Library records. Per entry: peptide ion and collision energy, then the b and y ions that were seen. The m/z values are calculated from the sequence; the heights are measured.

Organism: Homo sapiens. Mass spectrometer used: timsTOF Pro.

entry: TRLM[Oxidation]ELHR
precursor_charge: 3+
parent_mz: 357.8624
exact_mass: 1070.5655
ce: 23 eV
x: [258.156, 259.641, 312.178, 324.163, 351.174, 371.240, 425.262, 485.766, 518.276, 554.305, 647.318, 760.402]
i: [41, 42, 100, 34, 55, 38, 48, 50, 34, 45, 25, 8]
label: ["b2", "b4++", "y2", "b5++", "y5++", "b3", "y3", "y7++", "b4", "y4", "b5", "b6"]

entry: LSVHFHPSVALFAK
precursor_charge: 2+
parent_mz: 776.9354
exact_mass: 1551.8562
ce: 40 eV
x: [365.218, 437.251, 478.302, 549.340, 584.319, 648.408, 721.378, 735.440, 832.493, 969.552, 1075.568, 1116.620, 1188.652, 1253.679, 1335.721]
i: [39, 30, 41, 26, 81, 35, 100, 14, 41, 36, 38, 13, 9, 14, 29]
label: ["y3", "b4", "y4", "y5", "b5", "y6", "b6", "y7", "y8", "y9", "b10", "y10", "b11", "y11", "b12"]

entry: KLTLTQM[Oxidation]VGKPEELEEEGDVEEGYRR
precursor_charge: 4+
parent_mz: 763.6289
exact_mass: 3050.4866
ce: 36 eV
x: [343.234, 405.199, 416.733, 454.733, 456.318, 494.283, 551.305, 557.366, 558.826, 669.800, 680.347, 685.424, 734.321, 790.863, 832.460, 855.384, 908.458, 919.906, 931.528, 968.432, 988.550, 1032.479, 1060.990, 1110.524, 1184.042, 1279.613]
i: [70, 53, 34, 72, 100, 22, 40, 30, 19, 57, 43, 28, 57, 41, 46, 17, 39, 80, 59, 46, 33, 74, 42, 58, 40, 37]
label: ["b3", "y6++", "b7++", "y7++", "b4", "y3", "y4", "b5", "b10++", "y11++", "y5", "b6", "y12++", "y13++", "b7", "y14++", "y7", "y15++", "b8", "y16++", "b9", "y17++", "y18++", "y19++", "y20++", "b23++"]

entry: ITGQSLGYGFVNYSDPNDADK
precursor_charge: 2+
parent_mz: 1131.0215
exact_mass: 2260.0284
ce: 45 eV
x: [262.140, 400.219, 487.251, 562.247, 600.335, 657.357, 659.299, 774.326, 820.420, 861.358, 877.441, 1024.422, 1024.510, 1123.578, 1138.465, 1237.533, 1237.621, 1384.602, 1441.623, 1487.717, 1604.686, 1661.708]
i: [32, 17, 67, 35, 58, 29, 100, 36, 43, 40, 28, 17, 35, 7, 18, 30, 8, 8, 25, 20, 34, 22]
label: ["y2", "b4", "b5", "y5", "b6", "b7", "y6", "y7", "b8", "y8", "b9", "y9", "b10", "b11", "y10", "y11", "b12", "y12", "y13", "b14", "y14", "y15"]

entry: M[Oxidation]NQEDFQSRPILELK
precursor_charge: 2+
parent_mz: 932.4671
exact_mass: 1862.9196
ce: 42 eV
x: [260.197, 262.086, 389.239, 390.144, 502.324, 519.187, 615.408, 634.214, 712.460, 955.594, 1083.652, 1230.720, 1345.747, 1474.790, 1475.695]
i: [100, 75, 82, 87, 86, 33, 62, 64, 32, 36, 13, 27, 25, 52, 29]
label: ["y2", "b2", "y3", "b3", "y4", "b4", "y5", "b5", "y6", "y8", "y9", "y10", "y11", "y12", "b12"]